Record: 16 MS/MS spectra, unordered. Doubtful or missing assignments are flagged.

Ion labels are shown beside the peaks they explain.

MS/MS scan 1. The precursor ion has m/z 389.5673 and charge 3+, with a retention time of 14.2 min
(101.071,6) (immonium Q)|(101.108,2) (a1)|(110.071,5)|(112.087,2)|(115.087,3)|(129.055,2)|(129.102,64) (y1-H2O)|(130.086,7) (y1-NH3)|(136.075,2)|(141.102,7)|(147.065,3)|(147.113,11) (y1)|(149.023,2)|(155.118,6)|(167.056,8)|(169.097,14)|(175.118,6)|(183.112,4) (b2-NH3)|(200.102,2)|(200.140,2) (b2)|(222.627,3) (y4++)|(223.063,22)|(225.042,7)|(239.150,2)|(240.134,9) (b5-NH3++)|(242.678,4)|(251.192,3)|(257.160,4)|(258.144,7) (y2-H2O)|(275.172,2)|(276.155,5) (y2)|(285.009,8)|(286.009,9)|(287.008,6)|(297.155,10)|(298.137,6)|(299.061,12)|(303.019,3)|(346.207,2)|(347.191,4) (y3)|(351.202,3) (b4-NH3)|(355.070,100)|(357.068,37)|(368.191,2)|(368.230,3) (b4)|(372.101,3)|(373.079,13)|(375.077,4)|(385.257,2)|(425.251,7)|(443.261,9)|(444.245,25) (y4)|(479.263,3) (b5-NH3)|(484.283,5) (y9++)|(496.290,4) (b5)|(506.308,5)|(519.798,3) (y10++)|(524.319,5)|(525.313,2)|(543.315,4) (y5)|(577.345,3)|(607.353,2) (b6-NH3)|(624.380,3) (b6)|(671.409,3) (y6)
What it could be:
1) KAPAQKVPAQ(deam)K | high
PTMs: deamidation on Q10 | From protein: Large ribosomal subunit protein eL14 (RPL14, P50914)

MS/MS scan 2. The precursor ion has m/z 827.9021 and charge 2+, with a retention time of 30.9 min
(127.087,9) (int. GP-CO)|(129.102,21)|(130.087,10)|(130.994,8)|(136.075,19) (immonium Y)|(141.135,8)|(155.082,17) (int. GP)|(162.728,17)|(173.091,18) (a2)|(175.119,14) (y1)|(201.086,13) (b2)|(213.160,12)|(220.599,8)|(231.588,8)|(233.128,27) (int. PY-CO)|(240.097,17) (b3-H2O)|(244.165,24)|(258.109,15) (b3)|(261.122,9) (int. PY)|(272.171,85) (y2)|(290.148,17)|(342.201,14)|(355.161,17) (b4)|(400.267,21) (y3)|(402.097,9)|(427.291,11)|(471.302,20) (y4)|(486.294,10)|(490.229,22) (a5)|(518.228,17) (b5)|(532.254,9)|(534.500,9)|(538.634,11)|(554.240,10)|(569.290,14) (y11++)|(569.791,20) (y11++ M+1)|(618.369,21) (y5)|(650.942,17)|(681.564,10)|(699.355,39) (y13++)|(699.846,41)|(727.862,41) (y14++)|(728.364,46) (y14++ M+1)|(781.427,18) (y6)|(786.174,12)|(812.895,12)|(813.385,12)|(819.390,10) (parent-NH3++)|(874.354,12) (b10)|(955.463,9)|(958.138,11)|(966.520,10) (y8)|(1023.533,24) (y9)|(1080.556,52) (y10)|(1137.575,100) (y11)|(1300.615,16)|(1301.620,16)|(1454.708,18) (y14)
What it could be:
1) (+26)-SSGPYGGGGQYFAKPR | high
PTMs: an acetaldehyde adduct on the N-terminus | From protein: Heterogeneous nuclear ribonucleoprotein A1 (HNRNPA1, P09651)

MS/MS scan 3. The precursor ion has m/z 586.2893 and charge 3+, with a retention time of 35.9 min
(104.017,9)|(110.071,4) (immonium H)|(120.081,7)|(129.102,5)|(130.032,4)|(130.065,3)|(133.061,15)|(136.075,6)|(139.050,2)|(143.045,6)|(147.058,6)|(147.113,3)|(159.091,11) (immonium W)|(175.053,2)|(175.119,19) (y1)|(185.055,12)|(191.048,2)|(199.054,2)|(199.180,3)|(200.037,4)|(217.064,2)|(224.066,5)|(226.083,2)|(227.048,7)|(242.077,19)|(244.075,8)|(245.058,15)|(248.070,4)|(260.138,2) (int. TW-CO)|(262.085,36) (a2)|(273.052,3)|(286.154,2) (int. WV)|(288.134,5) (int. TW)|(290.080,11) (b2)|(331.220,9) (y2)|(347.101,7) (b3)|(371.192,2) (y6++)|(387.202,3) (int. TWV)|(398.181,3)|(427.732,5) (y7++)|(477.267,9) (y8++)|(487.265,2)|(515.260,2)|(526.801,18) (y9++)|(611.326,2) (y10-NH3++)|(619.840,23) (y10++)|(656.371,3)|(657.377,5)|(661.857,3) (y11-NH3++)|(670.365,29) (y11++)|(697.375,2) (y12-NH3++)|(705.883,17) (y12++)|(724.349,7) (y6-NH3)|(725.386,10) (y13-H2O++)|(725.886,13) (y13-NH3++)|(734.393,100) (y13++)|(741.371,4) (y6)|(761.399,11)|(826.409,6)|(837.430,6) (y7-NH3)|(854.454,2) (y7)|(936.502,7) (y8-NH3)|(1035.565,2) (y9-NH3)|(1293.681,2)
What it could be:
1) DC(pam)GATWVVLGHSERR | moderate

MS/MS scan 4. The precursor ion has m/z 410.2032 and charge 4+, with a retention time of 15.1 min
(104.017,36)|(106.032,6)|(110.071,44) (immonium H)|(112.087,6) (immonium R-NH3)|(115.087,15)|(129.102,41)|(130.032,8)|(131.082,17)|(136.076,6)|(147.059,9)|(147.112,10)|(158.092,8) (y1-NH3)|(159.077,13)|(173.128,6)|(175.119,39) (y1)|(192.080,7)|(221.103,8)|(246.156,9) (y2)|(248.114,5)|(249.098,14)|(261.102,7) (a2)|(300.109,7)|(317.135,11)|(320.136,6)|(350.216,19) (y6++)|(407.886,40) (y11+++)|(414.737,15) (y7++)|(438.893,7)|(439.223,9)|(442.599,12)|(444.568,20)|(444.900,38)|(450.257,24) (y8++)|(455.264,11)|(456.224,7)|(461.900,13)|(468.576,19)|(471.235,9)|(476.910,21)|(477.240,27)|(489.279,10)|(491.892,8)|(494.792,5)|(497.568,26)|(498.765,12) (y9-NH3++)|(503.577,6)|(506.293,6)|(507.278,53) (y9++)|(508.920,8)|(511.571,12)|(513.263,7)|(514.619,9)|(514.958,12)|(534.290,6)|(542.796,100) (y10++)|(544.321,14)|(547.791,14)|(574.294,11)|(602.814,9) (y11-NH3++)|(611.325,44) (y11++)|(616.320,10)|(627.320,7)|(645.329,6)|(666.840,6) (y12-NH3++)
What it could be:
1) NC(pam)QHANAERPTVAR | moderate

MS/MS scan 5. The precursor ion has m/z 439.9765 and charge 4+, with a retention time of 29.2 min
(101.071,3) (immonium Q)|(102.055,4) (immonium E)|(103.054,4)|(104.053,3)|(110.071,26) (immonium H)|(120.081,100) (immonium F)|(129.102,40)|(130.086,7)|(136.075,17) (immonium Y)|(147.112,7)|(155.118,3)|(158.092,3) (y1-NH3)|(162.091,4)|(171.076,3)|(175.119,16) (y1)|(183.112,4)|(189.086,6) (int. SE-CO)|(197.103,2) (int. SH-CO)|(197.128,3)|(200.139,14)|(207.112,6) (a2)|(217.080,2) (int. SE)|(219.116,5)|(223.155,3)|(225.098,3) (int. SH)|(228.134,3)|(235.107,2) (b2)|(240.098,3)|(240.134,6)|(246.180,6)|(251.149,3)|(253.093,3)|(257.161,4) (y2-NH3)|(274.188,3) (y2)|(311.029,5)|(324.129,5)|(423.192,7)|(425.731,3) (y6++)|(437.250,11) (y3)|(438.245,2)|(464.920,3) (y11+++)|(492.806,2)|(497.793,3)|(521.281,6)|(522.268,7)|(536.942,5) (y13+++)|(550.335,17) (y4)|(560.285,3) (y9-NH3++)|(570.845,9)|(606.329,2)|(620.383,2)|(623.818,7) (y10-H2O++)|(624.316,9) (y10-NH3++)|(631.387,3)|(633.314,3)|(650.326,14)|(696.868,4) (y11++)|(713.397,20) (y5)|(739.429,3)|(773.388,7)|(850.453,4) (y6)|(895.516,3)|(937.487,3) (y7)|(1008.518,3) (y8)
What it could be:
1) FSEKQQASHYLYVR with an M+1 precursor | very high
PTMs: none | From protein: Ribosomal RNA-processing protein 7 homolog A (RRP7A, Q9Y3A4)

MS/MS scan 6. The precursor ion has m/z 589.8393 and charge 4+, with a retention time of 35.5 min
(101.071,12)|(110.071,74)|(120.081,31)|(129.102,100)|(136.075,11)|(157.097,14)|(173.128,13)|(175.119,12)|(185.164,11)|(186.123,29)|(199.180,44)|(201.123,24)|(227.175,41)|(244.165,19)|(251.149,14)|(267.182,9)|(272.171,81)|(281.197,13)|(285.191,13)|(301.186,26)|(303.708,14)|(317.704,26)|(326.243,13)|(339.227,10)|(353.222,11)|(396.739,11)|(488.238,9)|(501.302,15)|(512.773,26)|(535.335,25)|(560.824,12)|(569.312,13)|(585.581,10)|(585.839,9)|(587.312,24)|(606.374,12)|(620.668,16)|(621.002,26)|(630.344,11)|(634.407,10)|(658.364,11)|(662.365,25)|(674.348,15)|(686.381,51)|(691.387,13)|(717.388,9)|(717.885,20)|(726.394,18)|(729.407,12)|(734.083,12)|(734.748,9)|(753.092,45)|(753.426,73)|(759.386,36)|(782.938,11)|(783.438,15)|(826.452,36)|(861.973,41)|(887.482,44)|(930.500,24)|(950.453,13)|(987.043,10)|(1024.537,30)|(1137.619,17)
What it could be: unidentified

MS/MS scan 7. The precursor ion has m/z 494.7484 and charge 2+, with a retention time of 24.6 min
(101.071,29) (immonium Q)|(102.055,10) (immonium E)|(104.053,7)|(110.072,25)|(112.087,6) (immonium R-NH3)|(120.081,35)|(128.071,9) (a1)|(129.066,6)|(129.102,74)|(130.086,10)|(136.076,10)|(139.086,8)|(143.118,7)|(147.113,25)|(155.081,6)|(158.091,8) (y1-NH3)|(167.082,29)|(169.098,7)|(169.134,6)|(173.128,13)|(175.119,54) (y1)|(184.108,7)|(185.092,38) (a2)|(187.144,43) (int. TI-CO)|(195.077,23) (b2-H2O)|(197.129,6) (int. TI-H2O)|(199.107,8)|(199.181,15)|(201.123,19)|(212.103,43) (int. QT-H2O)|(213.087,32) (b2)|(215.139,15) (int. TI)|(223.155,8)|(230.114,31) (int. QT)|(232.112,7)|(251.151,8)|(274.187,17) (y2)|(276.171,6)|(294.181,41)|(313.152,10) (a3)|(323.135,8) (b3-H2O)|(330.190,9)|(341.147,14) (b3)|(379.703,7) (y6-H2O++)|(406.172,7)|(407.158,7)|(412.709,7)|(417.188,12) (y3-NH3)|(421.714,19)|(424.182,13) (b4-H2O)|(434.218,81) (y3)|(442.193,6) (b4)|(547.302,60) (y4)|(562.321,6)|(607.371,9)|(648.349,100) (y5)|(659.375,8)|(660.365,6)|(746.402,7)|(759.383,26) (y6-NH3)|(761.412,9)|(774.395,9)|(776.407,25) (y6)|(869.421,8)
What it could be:
1) (+26)-EGQTIC(cam)VR | high
PTMs: an acetaldehyde adduct on the N-terminus and carbamidomethylation on C6 | From protein: Protein arginine N-methyltransferase 5 (PRMT5, O14744)

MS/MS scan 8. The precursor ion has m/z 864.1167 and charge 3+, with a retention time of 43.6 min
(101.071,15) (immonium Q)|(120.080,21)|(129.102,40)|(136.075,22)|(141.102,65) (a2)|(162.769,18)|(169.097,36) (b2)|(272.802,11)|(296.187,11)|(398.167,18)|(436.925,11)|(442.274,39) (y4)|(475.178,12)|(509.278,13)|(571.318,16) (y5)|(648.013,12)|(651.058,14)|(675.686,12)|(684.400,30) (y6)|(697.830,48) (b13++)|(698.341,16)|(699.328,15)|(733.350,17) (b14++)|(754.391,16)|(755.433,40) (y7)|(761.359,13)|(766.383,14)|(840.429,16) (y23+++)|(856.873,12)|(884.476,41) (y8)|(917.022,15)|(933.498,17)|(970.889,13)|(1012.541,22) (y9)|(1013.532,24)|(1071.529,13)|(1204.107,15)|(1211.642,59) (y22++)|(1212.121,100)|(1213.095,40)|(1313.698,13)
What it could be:
1) APPGGC(cam)E(me)ERELALALQEALEPAVR | very low
2) APPGGC(cam)EE(me)RELALALQEALEPAVR | very low
3) APPGGC(cam)EERE(me)LALALQEALEPAVR | very low
4) APPGGC(cam)EER(me)ELALALQEALEPAVR | very low
The site of the modification is ambiguous.

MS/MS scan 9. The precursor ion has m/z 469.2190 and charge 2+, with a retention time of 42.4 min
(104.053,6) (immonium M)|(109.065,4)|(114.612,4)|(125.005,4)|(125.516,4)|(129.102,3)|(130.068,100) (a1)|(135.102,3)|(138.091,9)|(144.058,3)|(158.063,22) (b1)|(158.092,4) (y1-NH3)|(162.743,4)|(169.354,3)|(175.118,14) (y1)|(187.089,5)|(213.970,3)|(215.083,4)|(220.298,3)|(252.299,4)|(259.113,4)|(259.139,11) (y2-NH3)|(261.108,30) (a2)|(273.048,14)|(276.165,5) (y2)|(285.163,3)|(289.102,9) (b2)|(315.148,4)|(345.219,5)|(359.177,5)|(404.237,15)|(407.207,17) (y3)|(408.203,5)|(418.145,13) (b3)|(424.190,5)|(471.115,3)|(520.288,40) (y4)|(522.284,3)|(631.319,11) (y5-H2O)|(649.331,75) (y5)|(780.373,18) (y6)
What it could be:
1) (+26)-MMEIMTR | high
PTMs: an acetaldehyde adduct on the N-terminus | From protein: Small ribosomal subunit protein eS1 (RPS3A, P61247)

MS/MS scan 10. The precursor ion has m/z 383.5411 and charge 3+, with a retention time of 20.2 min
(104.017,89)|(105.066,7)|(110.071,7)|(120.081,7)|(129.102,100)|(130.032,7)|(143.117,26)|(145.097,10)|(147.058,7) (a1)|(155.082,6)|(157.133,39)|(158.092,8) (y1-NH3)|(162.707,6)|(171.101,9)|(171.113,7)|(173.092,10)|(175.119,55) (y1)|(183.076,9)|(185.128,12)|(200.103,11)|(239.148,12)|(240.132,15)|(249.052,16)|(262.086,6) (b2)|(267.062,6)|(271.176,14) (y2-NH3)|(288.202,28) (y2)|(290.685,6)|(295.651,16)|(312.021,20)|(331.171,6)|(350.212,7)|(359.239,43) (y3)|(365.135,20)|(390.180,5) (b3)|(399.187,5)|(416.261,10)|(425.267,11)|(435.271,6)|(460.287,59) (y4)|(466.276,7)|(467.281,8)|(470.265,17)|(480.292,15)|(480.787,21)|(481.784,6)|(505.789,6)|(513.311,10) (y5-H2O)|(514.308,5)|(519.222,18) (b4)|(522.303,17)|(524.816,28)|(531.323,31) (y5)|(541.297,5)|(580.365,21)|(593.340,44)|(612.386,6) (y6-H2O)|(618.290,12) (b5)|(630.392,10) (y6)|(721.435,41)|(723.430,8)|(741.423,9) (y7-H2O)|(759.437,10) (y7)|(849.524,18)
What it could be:
1) C(pam)SKEVATAIR | moderate

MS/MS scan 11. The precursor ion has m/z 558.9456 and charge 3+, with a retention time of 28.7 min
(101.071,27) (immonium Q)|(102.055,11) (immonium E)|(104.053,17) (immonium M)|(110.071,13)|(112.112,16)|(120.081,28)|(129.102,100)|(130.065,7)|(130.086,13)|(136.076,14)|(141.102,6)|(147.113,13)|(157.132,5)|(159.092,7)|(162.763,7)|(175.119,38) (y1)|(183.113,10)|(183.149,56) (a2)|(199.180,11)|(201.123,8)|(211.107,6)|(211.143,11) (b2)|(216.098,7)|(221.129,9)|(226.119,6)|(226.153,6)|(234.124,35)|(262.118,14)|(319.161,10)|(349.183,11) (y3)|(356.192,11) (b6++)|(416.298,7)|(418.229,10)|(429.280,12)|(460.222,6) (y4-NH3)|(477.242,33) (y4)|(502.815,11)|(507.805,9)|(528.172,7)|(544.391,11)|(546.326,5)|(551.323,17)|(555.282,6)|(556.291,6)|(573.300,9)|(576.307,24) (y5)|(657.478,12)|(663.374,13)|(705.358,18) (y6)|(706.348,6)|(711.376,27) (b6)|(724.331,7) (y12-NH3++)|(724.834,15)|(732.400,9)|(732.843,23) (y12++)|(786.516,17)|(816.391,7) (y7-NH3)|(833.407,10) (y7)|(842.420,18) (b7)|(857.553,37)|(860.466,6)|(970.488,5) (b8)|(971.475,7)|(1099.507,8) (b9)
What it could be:
1) (+26)-ALSRQEMQEVQSSR | moderate

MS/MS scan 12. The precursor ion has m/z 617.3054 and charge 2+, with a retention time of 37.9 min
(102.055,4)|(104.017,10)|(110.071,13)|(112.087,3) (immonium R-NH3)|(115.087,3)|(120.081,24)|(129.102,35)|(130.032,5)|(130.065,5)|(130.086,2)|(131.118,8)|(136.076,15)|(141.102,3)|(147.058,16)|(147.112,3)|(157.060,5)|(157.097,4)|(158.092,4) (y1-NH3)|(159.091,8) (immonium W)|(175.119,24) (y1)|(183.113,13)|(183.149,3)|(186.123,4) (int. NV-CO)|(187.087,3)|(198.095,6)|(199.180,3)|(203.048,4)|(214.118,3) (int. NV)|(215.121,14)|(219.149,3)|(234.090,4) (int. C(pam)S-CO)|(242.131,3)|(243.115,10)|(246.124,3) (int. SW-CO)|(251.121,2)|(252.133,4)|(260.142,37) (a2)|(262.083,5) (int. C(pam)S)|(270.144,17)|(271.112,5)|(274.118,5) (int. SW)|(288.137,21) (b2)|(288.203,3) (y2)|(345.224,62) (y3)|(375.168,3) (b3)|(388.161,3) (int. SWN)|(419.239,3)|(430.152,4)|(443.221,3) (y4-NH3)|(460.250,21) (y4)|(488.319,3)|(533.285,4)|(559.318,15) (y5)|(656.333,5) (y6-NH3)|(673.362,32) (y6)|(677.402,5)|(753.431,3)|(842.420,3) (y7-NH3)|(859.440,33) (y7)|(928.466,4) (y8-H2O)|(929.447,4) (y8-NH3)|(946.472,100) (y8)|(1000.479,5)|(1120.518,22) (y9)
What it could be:
1) IC(pam)SWNVDGLR | high
PTMs: propionamide on C2 | From protein: DNA repair nuclease/redox regulator APEX1 (APEX1, P27695)

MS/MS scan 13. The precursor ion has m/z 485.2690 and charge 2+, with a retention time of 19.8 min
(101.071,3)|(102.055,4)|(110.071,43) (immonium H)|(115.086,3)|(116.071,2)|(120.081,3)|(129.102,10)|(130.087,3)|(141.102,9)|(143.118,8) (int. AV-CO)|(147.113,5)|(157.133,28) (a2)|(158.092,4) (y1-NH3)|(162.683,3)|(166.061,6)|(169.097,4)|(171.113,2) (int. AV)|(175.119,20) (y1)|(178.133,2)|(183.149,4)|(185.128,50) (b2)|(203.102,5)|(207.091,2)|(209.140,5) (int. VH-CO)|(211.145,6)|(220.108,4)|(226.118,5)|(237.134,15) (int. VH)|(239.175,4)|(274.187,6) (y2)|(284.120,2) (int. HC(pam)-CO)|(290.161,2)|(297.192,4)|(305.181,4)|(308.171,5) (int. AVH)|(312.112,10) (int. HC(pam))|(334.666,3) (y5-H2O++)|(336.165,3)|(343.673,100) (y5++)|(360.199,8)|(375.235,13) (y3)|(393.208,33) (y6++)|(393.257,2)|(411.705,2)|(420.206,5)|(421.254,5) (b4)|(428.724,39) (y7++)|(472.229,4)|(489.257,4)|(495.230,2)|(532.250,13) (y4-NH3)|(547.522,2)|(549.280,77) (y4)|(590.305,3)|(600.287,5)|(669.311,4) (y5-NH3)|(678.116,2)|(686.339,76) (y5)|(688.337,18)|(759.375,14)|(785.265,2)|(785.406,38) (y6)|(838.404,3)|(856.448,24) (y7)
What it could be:
1) IAVHC(pam)TVR | high
PTMs: propionamide on C5 | From protein: Large ribosomal subunit protein uL5 (RPL11, P62913)

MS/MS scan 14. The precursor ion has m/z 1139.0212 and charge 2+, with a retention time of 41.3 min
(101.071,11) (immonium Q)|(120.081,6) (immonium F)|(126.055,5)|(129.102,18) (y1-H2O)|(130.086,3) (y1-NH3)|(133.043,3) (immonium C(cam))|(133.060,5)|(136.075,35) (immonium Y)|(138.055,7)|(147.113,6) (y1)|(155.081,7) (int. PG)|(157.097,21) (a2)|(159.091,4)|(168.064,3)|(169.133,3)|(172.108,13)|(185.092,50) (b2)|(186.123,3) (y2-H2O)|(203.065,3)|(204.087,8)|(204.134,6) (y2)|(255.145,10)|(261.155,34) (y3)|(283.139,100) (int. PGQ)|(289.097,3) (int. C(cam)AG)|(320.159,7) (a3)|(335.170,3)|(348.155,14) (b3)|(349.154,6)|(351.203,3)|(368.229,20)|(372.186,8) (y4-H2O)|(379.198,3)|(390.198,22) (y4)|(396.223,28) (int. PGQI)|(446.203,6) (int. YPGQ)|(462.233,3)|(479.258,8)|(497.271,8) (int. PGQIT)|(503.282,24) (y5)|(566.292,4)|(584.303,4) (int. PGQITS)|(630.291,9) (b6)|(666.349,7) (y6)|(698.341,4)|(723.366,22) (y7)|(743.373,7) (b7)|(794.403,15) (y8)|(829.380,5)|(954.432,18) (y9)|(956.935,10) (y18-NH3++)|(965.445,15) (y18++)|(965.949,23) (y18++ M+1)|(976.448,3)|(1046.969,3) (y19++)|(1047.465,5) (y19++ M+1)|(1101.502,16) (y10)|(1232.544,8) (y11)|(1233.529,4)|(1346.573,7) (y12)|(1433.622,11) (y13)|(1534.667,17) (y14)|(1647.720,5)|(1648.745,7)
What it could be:
1) (+26)-SAYPGQITSNMFC(cam)AGYLEGGK | high
PTMs: an acetaldehyde adduct on the N-terminus and carbamidomethylation on C13 | From protein: Serine protease 1 (PRSS1, P00760)

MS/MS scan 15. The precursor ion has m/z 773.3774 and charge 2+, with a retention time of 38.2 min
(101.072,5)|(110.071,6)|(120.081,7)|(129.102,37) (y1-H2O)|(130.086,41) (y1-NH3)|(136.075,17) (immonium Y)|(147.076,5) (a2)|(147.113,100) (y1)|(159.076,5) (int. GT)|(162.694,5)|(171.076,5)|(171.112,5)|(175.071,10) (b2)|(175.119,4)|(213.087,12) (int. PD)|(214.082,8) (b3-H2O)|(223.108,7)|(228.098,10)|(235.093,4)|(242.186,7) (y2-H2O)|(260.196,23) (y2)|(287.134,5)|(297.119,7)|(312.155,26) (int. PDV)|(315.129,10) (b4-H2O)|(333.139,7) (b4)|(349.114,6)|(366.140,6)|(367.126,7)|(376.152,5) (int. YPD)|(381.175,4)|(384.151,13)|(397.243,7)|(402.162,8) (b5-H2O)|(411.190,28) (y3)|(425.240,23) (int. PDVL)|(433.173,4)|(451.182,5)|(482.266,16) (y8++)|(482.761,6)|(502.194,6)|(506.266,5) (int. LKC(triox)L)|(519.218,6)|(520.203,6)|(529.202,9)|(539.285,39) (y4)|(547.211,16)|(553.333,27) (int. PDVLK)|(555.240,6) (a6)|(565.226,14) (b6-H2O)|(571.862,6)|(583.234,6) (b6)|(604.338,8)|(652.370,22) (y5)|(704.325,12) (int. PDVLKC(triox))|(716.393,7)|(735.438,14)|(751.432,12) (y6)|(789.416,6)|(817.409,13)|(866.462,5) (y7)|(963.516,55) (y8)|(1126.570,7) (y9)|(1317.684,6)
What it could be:
1) SSGTSYPDVLKC(triox)LK | high
PTMs: trioxidation on C12 | From protein: Serine protease 1 (PRSS1, P00760)

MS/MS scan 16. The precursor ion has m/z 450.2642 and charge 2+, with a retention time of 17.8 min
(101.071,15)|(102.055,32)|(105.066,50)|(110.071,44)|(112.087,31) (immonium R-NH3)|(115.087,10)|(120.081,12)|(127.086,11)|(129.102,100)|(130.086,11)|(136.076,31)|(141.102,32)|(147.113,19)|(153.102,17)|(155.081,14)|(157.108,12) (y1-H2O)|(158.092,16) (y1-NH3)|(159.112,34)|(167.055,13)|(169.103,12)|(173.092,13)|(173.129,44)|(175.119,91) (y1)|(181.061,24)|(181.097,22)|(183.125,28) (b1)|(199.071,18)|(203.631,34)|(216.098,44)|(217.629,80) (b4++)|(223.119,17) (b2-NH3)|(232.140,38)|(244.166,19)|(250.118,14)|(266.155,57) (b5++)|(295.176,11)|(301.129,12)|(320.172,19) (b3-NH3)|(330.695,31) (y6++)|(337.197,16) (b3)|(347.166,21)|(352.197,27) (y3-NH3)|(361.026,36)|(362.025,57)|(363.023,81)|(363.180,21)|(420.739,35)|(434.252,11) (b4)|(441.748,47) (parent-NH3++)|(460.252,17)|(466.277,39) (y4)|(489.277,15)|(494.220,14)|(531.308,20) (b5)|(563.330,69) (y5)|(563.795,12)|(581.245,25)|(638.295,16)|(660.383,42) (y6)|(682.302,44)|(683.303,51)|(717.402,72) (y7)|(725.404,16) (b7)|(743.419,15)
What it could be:
1) (+26)-RGPPPPPR | high
PTMs: an acetaldehyde adduct on the N-terminus

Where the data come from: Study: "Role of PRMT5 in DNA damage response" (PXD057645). The biological source of the sample is Homo sapiens. The study examines PRMT5, a symmetric arginine dimethyltransferase, and its interacting nuclear and mitochondrial proteins in human cells, and evaluates arginine methylation of these partners. Protease: trypsin. Mass spectrometer: Orbitrap Exploris 240. Fragmentation method: HCD.